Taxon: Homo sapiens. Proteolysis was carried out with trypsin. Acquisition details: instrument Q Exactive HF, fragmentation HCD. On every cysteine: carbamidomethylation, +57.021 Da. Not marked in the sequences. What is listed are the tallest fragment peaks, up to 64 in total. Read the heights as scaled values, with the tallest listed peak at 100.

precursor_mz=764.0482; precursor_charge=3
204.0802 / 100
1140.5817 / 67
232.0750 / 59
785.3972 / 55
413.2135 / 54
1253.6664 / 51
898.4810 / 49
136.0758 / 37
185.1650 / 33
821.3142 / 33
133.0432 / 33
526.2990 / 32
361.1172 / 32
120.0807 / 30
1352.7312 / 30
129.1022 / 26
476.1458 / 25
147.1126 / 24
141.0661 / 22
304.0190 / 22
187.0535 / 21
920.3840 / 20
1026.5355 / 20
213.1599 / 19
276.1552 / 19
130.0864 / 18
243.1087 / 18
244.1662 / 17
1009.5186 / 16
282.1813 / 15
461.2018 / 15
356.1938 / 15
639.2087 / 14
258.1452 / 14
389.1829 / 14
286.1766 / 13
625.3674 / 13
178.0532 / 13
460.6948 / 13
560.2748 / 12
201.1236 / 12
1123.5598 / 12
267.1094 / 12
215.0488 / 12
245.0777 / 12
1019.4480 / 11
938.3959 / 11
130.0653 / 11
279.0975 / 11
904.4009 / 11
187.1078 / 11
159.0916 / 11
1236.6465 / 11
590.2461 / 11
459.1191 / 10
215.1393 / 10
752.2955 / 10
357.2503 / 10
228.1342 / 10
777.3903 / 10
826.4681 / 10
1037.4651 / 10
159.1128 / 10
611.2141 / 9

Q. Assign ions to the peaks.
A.
- y1, 147.1126
- y2, 276.1552
- y3, 413.2135
- y4, 526.2990
- y5, 625.3674
- y6, 785.3972
- y7, 898.4810
- y8, 1026.5355
- y9, 1140.5817
- y10, 1253.6664
- y11, 1352.7312
- y14++, 826.4681
- b2, 232.0750
- b3, 361.1172
- b4, 476.1458
- b5, 639.2087
- b6, 752.2955
- b8, 938.3959
- b9, 1037.4651
- y1-H2O, 129.1022
- y1-NH3, 130.0864
- y2-H2O, 258.1452
- y8-NH3, 1009.5186
- y9-NH3, 1123.5598
- y10-NH3, 1236.6465
- b7-H2O, 821.3142
- b8-H2O, 920.3840
- b9-H2O, 1019.4480
- a1, 133.0432
- a2, 204.0802
- a5, 611.2141
- int SV-CO, 159.1128
- int VL-CO, 185.1650
- int SV, 187.1078
- int LS, 201.1236
- int VL, 213.1599
- int LN, 228.1342
- int NQ, 243.1087
- int ED, 245.0777
- int HE, 267.1094
- int DY, 279.0975
- int SVV, 286.1766
- int LNQ, 356.1938
- immonium Y, 136.0758

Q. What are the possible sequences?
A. CAEDYLSVVLNQLCVLHEK 99%

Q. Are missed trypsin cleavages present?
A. Count: 0.